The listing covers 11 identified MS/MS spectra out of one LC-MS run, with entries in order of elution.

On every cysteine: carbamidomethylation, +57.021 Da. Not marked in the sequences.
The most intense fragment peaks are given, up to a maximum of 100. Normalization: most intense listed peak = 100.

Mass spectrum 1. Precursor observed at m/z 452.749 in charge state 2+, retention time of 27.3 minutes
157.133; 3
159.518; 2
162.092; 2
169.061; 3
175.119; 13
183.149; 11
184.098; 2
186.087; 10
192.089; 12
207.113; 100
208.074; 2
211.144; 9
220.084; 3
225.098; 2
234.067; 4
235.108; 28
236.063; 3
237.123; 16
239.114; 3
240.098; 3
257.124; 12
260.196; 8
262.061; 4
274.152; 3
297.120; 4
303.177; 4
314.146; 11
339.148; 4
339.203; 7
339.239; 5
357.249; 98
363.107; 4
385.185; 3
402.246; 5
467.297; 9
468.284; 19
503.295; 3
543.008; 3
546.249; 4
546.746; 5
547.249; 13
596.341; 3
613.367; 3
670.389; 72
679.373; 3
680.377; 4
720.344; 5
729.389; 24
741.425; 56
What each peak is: y2 260.196, y3 357.249, y5 613.367, y6 670.389, y7 741.425, b2 235.108, y3-H2O 339.239, y4-H2O 467.297, y4-NH3 468.284, y5-NH3 596.341, a2 207.113, int(PL-CO) 183.149, int(GQ) 186.087, int(PL) 211.144, int(QQ) 257.124, int(GQQ) 314.146, int(QPL) 339.203, int(AGQQ) 385.185
Possible sequences:
  YAGQQPLK | 0.99
Intensity explained: 74% | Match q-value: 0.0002 | Observed mass: 903.483 Da

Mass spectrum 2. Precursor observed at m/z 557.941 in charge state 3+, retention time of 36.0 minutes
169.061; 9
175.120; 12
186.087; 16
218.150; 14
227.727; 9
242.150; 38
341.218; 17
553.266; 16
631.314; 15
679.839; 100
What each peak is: y1 175.120, y9++ 553.266, y11++ 631.314, y12++ 679.839, b2 186.087, b2-NH3 169.061
Possible sequences:
  GQQPGVTEDRVNSER | 0.90
Intensity explained: 68% | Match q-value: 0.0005 | Observed mass: 1670.801 Da

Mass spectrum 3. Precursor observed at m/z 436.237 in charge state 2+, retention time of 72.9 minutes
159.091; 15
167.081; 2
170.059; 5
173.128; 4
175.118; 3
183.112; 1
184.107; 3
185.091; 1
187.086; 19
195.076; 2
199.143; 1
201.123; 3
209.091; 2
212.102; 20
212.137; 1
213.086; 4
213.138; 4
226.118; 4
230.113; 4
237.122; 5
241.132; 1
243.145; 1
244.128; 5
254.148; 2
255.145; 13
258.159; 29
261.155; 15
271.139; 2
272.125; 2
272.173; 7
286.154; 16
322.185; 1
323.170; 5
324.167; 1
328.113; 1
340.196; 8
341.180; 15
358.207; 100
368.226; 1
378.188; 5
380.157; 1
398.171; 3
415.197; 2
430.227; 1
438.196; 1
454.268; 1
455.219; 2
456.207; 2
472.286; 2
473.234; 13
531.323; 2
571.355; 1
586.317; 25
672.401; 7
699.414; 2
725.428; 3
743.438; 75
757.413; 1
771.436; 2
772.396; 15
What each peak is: y2 261.155, y3 358.207, y4 473.234, y4++ 237.122, y5 586.317, y6 772.396, b2 286.154, y2-H2O 243.145, y2-NH3 244.128, y3-H2O 340.196, y3-NH3 341.180, y4-H2O 455.219, y4-NH3 456.207, y6-NH3++ 378.188, a2 258.159, int(PN-CO) 184.107, int(DP-CO) 185.091, int(PN) 212.102, int(DP) 213.086, int(WLD) 415.197, immonium W 159.091
Possible sequences:
  VWLDPNK | 0.99
Intensity explained: 61% | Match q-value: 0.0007 | Observed mass: 870.459 Da

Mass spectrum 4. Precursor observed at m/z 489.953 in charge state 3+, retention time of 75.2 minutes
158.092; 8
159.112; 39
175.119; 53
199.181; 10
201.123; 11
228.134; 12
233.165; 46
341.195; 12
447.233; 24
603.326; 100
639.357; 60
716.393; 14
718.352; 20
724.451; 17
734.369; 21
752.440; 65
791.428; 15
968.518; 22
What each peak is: y1 175.119, y4 447.233, y6 603.326, y7 716.393, b6 639.357, b7 752.440, a2 158.092, a7 724.451, int(TV) 201.123
Possible sequences:
  NARPTVLIGVSGQR | 0.90
Intensity explained: 64% | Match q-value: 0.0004 | Observed mass: 1466.837 Da

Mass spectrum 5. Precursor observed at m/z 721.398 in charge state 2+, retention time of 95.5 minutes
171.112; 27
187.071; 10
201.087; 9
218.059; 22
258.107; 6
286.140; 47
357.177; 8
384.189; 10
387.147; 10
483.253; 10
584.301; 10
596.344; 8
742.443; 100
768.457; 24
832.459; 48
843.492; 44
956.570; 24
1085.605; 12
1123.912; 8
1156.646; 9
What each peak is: y7 742.443, y8 843.492, y9 956.570, y10 1085.605, y11 1156.646, b2 171.112, b3 286.140, b4 357.177, int(AD) 187.071, int(AE) 201.087, int(ADA) 258.107, int(PSAQ) 384.189, int(ADAE) 387.147, int(PSAQV) 483.253
Possible sequences:
  VADAELTPSAQVLK | 0.90
Intensity explained: 73% | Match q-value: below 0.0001 | Observed mass: 1440.781 Da

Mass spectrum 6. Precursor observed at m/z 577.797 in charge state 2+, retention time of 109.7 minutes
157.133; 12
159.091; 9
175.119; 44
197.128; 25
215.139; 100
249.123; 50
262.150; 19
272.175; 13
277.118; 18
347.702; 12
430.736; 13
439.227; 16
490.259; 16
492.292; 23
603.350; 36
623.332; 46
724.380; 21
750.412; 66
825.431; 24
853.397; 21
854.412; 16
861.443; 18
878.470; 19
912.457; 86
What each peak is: y1 175.119, y2 262.150, y4 490.259, y5 603.350, y6 750.412, y7 878.470, b2 277.118, y7-NH3 861.443, y7-H2O++ 430.736, a2 249.123
Possible sequences:
  FEQFLVESR | 0.98
Intensity explained: 41% | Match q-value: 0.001 | Observed mass: 1153.579 Da
Probably mixed in: EISTTMAFVR/2 at m/z 577.80, with y4 492.292, y5 623.332, y6 724.380, y7 825.431, y8 912.457

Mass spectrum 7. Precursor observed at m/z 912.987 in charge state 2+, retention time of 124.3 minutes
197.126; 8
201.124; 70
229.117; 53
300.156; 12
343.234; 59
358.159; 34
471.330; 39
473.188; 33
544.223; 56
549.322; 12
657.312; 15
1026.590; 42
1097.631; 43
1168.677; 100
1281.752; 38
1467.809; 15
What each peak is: y3 343.234, y4 471.330, y9 1026.590, y10 1097.631, y10++ 549.322, y11 1168.677, y12 1281.752, y14 1467.809, b2 229.117, b3 358.159, b4 473.188, b5 544.223, b6 657.312, a2 201.124, int(DAL) 300.156
Possible sequences:
  DLEDALAAEQQGIKPVK | 0.99
Intensity explained: 99% | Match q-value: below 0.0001 | Observed mass: 1823.959 Da

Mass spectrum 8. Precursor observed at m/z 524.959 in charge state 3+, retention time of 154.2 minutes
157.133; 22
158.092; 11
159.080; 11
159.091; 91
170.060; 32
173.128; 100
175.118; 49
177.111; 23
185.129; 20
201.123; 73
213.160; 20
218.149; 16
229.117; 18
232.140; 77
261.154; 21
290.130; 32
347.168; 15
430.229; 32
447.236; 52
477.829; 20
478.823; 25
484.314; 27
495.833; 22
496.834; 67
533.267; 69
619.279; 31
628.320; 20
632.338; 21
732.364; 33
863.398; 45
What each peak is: y1 175.118, y2 232.140, y3 347.168, y5 533.267, y6 632.338, b2 201.123, b5 484.314, y1-NH3 158.092, a2 173.128, int(LA-CO) 157.133, int(LA) 185.129, int(LV) 213.160
Possible sequences:
  SLVLAIADGTVSVDGR | 0.90
Intensity explained: 46% | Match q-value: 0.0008 | Observed mass: 1571.855 Da

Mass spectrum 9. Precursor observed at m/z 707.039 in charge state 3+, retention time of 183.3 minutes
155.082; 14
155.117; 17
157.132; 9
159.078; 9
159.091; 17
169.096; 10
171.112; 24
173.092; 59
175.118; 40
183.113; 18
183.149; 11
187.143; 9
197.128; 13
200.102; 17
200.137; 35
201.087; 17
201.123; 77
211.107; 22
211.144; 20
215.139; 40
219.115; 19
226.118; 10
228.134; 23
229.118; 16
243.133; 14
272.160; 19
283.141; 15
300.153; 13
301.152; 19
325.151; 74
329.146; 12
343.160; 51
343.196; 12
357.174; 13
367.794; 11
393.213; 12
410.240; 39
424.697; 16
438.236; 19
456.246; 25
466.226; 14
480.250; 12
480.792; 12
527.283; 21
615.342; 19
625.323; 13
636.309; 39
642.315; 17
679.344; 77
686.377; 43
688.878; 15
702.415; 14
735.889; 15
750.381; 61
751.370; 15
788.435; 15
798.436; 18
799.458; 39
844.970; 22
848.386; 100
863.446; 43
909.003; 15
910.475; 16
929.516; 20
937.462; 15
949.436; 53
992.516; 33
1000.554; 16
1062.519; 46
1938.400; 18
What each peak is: y4 480.250, y6 679.344, y7 750.381, y9 992.516, y13++ 688.878, b2 229.118, b3 343.160, b4 456.246, b6 642.315, b2-H2O 211.107, b3-H2O 325.151, b4-H2O 438.236, a2 201.123, int(TVA) 272.160
Possible sequences:
  EVNIGETITVAELAAQM[Oxidation]SVK | 0.90
Intensity explained: 29% | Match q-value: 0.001 | Observed mass: 2118.095 Da

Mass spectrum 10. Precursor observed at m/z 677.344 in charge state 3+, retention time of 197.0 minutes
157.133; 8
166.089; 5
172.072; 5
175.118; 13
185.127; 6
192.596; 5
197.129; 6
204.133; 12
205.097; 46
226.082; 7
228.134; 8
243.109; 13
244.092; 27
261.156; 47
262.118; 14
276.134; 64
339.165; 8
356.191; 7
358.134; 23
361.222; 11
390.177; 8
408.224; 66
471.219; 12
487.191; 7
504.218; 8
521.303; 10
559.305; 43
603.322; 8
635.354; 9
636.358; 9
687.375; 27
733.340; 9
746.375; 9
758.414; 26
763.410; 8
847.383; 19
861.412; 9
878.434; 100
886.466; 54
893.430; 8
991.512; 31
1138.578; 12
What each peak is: y2 204.133, y3 261.156, y4 408.224, y5 521.303, y6 635.354, y7 763.410, y8 878.434, y9 991.512, y10 1138.578, b2 205.097, b3 276.134, y7-NH3 746.375, y8-NH3 861.412, int(AI-CO) 157.133, int(GGG) 172.072, int(AI) 185.127, int(NI) 228.134, int(QN) 243.109, int(DQ) 244.092, int(FN) 262.118, int(QNI) 356.191, int(DQN) 358.134, int(GAFN) 390.177, int(IDQN) 471.219
Possible sequences:
  FGAIGGGAFNFIDQNIFGGK | 0.99
Intensity explained: 67% | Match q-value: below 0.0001 | Observed mass: 2029.010 Da

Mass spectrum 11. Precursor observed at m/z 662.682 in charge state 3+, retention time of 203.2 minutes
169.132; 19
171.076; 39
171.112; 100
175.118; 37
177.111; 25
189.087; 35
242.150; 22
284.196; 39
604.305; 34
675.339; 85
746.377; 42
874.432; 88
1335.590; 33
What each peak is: y1 175.118, y5 604.305, y6 675.339, y7 746.377, y8 874.432, b2 171.112, b3 284.196, int(IQ) 242.150
Possible sequences:
  AVLLAAMEEAIQAAEQTAR | 0.90
Intensity explained: 75% | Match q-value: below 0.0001 | Observed mass: 1985.024 Da

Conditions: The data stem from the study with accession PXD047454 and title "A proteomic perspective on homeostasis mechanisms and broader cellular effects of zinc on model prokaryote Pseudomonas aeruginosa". This sample is of Pseudomonas aeruginosa PAO1 origin. Conditions of this sample: material: cells; medium: M9 minimal medium; time: 16 h (mid-log phase). Protein cleavage by trypsin. The peptides were measured on Q Exactive.